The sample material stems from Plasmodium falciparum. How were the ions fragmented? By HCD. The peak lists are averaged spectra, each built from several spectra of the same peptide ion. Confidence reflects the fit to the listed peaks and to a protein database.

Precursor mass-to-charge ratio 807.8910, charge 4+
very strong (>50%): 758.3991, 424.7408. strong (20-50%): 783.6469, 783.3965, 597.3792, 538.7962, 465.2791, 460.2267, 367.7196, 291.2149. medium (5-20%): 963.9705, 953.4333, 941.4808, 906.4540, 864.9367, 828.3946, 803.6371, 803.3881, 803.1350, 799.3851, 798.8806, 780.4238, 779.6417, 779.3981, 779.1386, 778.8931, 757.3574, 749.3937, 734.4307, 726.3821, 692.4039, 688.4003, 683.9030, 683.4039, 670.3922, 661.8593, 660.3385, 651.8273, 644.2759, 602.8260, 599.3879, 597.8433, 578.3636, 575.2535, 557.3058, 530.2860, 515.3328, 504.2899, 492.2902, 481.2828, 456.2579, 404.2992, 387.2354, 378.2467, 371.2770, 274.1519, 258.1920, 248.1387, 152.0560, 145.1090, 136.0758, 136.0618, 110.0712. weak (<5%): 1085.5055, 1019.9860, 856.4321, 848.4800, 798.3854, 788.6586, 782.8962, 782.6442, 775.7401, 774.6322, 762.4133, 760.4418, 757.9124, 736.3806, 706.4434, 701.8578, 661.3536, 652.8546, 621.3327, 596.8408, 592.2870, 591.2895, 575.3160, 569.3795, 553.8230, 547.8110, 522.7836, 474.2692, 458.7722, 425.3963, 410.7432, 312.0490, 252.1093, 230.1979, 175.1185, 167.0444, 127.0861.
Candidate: (+144.10)-ILPEHNIDQDT(+79.97)NYEESVK(+144.10)NENSK(+144.10) - likely / (+144.10)-ILPEHNIDQDTNYEES(+79.97)VK(+144.10)NENSK(+144.10) - long shot
Positional isomers that this scan does not fully resolve.
Assignments for the first candidate: 424.7408 = b6++ | 538.7962 = b8++ | 367.7196 = b5++ | 291.2149 = y1 | 783.6469 = p-H3PO4++++ 13C | 783.3965 = p-H3PO4++++ | 378.2467 = y2 | 136.0758 = immonium Y | 726.3821 = y10++ | 145.1090 = cleaved tag | 803.6371 = p-NH3++++ | 660.3385 = b10++ | 110.0712 = immonium H | 371.2770 = b2 | 864.9367 = y12++ | 906.4540 = y13-H3PO4++ | 661.8593 = y9++ | 803.3881 = p-H2O++++ | 602.8260 = b9++ | 492.2902 = y3 | 504.2899 = y6++ | 481.2828 = b7++ | 530.2860 = b8-NH3++ | 734.4307 = b5 | 953.4333 = y21+++ | 963.9705 = y14-H3PO4++ | 258.1920 = b1 | 651.8273 = b10-NH3++ | 553.8230 = y7++ | 701.8578 = b11-H3PO4++ | 1085.5055 = y16-H3PO4++ | 252.1093 = int(HN) | 621.3327 = y4 | 591.2895 = int(PEHNI) | 230.1979 = a1 | 706.4434 = a5 | 652.8546 = y9-H2O++ | 848.4800 = b6